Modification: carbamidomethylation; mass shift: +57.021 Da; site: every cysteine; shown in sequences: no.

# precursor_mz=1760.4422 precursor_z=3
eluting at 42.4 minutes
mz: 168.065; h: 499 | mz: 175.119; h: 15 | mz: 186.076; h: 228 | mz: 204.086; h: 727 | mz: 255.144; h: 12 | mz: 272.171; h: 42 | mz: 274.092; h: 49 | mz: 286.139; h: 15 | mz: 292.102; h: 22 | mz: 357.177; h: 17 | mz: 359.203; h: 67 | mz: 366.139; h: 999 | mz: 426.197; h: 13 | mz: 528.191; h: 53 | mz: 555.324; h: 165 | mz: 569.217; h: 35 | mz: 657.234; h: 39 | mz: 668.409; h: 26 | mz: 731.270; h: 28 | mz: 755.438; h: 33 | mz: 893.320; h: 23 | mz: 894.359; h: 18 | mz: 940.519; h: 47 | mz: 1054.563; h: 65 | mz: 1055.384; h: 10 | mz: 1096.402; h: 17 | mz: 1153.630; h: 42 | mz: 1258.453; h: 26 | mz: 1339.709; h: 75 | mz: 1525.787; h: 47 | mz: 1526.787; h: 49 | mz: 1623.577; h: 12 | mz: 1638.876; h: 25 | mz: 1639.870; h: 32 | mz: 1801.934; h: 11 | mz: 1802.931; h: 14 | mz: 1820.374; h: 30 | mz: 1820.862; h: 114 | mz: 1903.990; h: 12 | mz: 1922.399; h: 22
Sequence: no peptide assigned

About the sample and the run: The peptides result from digestion with trypsin. Fragmentation was done with HCD.